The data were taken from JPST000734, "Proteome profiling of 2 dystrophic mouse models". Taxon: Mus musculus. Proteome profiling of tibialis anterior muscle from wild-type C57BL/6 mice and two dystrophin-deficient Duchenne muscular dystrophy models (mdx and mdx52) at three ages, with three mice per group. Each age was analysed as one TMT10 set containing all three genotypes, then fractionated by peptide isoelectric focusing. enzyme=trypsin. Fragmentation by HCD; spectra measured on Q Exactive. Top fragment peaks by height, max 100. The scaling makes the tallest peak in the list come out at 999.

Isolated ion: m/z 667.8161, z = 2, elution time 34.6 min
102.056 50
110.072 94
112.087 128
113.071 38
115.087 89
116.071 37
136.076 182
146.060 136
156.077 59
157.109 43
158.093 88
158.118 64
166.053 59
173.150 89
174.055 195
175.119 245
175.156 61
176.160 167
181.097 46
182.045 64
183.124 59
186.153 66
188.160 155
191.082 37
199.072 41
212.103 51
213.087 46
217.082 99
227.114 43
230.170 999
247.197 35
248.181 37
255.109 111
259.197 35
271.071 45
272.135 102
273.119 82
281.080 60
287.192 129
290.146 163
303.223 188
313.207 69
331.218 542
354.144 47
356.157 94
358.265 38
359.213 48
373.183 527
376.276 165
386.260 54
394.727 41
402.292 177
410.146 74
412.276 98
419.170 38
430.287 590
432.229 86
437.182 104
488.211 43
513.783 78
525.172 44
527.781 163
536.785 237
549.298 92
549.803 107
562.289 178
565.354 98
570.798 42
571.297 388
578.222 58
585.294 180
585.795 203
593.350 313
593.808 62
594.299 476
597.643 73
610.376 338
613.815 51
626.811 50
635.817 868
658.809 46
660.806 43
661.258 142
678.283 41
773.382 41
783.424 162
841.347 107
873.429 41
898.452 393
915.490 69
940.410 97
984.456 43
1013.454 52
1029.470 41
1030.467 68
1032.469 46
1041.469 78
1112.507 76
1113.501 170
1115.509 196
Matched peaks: 166.053 y1; 281.080 y2; 437.182 y3; 331.218 b1; 430.287 b2; 593.350 b3; 783.424 b4; 898.452 b5; 527.781 b6(2+); 585.294 b7(2+); 102.056 y1-64; 217.082 y2-64; 373.183 y3-64; 419.170 y3-18; 488.211 y4-64; 678.283 y5-64; 841.347 y6-64; 940.410 y7-64; 412.276 b2-18; 303.223 a1; 402.292 a2; 565.354 a3; 635.817 precursor-64(2+); 658.809 precursor-18(2+); 112.087 immonium R-17; 136.076 immonium Y; 230.170 cleaved tag; 585.795 b7(2+) isotope
Rank 1: [+229.1629]-TVYW[+3.9949]DRDM[+15.9949] [90%]
Elemental formula: C55[13C]4H88N13[15N]O19S; Calculated monoisotopic mass: 1333.6175 Da; Matched intensity: 49%; Species: Mus musculus; Observed mass: 1333.618 Da